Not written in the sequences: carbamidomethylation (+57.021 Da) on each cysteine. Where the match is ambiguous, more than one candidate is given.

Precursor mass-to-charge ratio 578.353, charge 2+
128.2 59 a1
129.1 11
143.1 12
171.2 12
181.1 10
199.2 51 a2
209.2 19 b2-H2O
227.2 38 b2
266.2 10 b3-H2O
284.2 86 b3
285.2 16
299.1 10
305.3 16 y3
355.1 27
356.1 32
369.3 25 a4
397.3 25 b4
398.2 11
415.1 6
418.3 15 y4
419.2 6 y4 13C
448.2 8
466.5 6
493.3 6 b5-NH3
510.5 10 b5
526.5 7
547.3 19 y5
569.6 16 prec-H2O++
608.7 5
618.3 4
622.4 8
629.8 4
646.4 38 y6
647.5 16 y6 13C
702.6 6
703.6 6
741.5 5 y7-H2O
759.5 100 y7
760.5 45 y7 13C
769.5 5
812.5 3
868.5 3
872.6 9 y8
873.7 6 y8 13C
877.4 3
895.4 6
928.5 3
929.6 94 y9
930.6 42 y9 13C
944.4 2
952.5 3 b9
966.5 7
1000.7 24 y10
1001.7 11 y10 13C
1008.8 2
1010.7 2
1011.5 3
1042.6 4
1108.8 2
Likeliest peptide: (ac)-LAGILVELTGK
Certainty: about even
Precursor neutral mass: 1154.691 Da

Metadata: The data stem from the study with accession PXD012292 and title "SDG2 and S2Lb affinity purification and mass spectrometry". Source species: Arabidopsis thaliana. Sample conditions: material: seedlings; time: 10 days old. Protein cleavage by trypsin. Instrument used: Orbitrap Fusion. Fragments were measured at unit resolution, so match them within 0.5 m/z.